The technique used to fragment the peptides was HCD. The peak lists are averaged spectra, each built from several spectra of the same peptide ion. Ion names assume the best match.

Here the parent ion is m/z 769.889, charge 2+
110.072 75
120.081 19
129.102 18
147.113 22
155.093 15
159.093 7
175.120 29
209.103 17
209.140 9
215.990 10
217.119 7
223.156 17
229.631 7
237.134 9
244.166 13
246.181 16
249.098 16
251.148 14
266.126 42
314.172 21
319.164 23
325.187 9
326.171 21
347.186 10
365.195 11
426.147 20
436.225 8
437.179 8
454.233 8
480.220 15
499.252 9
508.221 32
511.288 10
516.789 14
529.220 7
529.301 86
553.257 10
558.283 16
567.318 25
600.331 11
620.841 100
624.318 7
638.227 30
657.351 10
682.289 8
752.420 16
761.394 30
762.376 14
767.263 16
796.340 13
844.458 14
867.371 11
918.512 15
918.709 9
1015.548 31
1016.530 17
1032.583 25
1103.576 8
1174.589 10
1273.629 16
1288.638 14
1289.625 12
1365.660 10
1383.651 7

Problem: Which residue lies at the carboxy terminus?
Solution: It is lysine (K).

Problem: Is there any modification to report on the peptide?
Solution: The answer is no.

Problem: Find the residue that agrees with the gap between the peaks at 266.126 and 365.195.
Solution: Observed 99.069, residue mass 99.068, matched to valine (V).

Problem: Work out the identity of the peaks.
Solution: 147.113 is y1 +K, 246.181 is y2 +V, 1016.530 is y9, 1103.576 is y10 +S, 1174.589 is y11 +A, 1273.629 is y12 +V, 266.126 is b2 +HQ, 365.195 is b3 +V, 436.225 is b4 +A, 326.171 is b7²⁺ +SGA, 129.102 is y1-H2O, 1383.651 is y13-H2O, 249.098 is b2-NH3, 347.186 is b3-H2O, 761.394 is precursor-NH3²⁺, 110.072 is immonium H, 159.093 is immonium W

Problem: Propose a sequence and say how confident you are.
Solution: {"HQVASGANWNIDVK": "99%"}